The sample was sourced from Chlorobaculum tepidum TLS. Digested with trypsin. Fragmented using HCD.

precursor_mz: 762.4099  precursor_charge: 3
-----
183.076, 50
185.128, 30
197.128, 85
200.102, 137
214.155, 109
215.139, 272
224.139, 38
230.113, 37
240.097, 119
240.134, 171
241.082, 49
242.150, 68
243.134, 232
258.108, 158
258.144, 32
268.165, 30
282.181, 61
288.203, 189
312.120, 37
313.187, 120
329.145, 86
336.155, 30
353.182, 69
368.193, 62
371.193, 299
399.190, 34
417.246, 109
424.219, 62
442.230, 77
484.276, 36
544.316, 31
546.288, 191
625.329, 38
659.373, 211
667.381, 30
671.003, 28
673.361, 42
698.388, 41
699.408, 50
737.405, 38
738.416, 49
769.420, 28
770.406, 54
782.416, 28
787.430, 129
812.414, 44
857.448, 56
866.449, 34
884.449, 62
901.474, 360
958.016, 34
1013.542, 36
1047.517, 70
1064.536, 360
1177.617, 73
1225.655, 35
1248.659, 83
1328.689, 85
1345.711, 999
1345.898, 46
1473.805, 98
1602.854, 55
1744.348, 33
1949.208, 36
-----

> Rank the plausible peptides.
IEQLAQEKPAIYNQLEEIR
Probability correct: 99%

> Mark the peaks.
185.128 [internal LA] | 200.102 [internal AQ] | 214.155 [internal QL-CO] | 215.139 [a2] | 230.113 [internal EQ-CO] | 240.097 [internal EQ-H2O] | 240.134 [internal EK-H2O] | 242.150 [internal QL] | 243.134 [b2] | 258.108 [internal EQ] | 258.144 [internal EK] | 282.181 [internal PAI] | 288.203 [y2] | 313.187 [internal QLA] | 329.145 [internal AQE] | 353.182 [b3-H2O] | 371.193 [b3] | 417.246 [y3] | 442.230 [internal EQLA] | 484.276 [b4] | 546.288 [y4] | 659.373 [y5] | 673.361 [y11 2+] | 737.405 [y12 2+] | 769.420 [y6-H2O] | 770.406 [y6-NH3] | 787.430 [y6] | 812.414 [b7] | 857.448 [y14-NH3 2+] | 884.449 [y7-NH3] | 901.474 [y7] | 958.016 [y16 2+] | 1013.542 [y17-NH3 2+] | 1047.517 [y8-NH3] | 1064.536 [y8] | 1177.617 [y9] | 1248.659 [y10] | 1328.689 [y11-NH3] | 1345.711 [y11] | 1473.805 [y12] | 1602.854 [y13]

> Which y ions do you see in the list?
y2, y3, y4, y5, y6, y7, y8, y9, y10, y11, y12, y13 and y16.

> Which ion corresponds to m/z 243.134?
The peak at m/z 243.134 is assigned to b2, which represents the first 2 residues (IE), charge 1+.